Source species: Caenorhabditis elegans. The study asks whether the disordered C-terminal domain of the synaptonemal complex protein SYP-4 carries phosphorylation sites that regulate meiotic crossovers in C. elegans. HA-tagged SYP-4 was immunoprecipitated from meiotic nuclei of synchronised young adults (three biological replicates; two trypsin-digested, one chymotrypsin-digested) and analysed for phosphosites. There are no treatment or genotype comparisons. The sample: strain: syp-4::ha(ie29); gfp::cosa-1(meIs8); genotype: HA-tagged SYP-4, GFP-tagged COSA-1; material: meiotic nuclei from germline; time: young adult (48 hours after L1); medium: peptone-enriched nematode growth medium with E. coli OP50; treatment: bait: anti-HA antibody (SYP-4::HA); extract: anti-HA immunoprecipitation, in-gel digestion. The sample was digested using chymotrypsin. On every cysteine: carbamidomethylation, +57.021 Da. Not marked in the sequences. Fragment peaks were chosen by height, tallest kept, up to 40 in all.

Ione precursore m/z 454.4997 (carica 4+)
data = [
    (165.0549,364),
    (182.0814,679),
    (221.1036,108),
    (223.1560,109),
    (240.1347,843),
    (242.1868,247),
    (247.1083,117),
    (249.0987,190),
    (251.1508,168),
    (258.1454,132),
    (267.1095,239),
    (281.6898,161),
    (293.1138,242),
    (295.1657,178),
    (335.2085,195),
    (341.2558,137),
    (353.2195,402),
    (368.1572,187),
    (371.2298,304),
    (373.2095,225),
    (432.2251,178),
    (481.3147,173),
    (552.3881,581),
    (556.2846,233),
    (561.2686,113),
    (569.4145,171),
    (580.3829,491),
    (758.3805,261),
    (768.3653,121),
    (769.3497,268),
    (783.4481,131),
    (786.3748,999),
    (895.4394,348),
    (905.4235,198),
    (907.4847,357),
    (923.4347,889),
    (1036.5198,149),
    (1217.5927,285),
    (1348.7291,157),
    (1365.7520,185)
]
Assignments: y(1) at 182.0814; y(2) at 295.1657; y(3) at 432.2251; y(4) at 561.2686; y(10) at 1217.5927; b(2) at 258.1454; b(3) at 371.2298; b(2)-H2O at 240.1347; b(3)-H2O at 353.2195; b(4)-H2O at 481.3147; b(5)-H2O at 580.3829; b(12)-H2O at 1365.7520; int IKV at 341.2558; int TEH at 368.1572; int PRTSN at 556.2846
Matches:
1. EKIKVPRTSNTEHLY [near certain]
Mods: none | Chemical formula: C80H131N23O25 | Matched intensity: 39% | Bond coverage: 7 of 14 | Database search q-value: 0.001 | Neutral mass: 1813.970 Da | Residues the ladder does not order: E1-K2, K4-V5, P6-T11